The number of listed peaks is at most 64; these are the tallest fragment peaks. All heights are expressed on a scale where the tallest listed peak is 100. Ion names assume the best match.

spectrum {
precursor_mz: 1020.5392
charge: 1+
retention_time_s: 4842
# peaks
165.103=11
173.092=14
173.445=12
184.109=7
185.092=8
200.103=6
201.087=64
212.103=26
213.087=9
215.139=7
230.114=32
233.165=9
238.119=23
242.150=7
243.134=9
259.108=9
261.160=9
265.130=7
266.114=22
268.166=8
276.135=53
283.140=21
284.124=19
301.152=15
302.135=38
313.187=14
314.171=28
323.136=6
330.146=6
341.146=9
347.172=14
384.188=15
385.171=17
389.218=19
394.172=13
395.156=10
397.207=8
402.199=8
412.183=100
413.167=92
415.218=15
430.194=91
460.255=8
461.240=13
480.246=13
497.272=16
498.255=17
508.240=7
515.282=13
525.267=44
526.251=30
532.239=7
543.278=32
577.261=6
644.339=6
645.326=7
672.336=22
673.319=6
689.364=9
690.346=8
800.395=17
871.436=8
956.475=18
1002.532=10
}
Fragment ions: b2 at 230.11, b3 at 301.15, b4 at 430.19, b5 at 543.28, b6 at 690.35, y3-H2O at 313.19, y4-H2O at 460.26, y4-NH3 at 461.24, b4-H2O at 412.18, b4-NH3 at 413.17, b5-H2O at 525.27, b5-NH3 at 526.25, b6-H2O at 672.34, b6-NH3 at 673.32, b7-H2O at 800.40, b8-H2O at 871.44, a4 at 402.20, a5 at 515.28, precursor-H2O at 1002.53, int TA at 173.09, int QA at 200.10, int AE at 201.09, int EI-CO at 215.14, int IF-CO at 233.17, int EI at 243.13, int IF at 261.16, int FQ at 276.14, int TAE-H2O at 284.12, int TAE at 302.14, int AEI at 314.17, int FQA at 347.17, int IFQ at 389.22, int TAEI at 415.22
Proposed peptide: QTAEIFQAL (99%)
Modified residues: none
Precursor error: +3.1 ppm
Intensity explained: 71%
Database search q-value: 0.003
Protein match: Activated CDC42 kinase 1 (TNK2, Q07912)
Protein positions: 702-710
Organism: Homo sapiens
Stretches of unproven order: Q1-T2, Q7-L9

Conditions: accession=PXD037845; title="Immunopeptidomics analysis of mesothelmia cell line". Sample from Homo sapiens. Undigested sample; no protease applied. Measurements were performed with Orbitrap Fusion as the instrument.